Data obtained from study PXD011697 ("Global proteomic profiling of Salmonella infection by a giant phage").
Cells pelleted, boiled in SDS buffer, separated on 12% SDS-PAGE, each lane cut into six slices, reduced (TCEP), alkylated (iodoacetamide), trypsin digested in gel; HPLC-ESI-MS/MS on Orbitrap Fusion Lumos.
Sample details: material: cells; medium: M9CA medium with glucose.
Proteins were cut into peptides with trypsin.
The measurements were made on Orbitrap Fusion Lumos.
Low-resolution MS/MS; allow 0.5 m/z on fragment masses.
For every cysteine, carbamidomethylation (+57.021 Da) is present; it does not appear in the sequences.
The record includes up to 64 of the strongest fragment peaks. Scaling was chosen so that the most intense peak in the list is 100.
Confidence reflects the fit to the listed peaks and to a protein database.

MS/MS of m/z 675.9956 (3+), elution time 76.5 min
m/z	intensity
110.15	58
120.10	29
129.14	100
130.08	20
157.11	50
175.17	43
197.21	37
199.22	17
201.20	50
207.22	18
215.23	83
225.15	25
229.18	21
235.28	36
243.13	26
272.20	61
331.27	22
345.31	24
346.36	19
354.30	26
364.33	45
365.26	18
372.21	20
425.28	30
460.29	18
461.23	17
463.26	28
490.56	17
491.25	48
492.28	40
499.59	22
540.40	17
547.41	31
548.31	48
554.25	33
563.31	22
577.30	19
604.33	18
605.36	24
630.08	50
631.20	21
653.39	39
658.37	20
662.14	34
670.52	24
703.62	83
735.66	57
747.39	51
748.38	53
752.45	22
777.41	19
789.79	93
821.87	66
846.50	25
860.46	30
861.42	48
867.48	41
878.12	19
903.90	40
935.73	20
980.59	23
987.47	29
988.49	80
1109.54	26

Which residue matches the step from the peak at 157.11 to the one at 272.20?
A residue mass of 115.03, that of aspartate (D), matches the observed gap of 115.09.

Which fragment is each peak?
175.17 = y1, 331.27 = y2, 460.29 = y3, 662.14 = y11^2, 735.66 = y12^2, 821.87 = y14^2, 548.31 = y14^3, 878.12 = y15^2, 935.73 = y16^2, 157.11 = b2, 272.20 = b3, 748.38 = b14^2, 860.46 = y7-18, 1109.54 = y9-17, 129.14 = a2, 120.10 = imm F

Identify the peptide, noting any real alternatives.
GVDLGDFPVM[Oxidation]TFAEAERR (confidence 0.99)

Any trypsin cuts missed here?
The enzyme failed to cut after R17, giving a count of 1.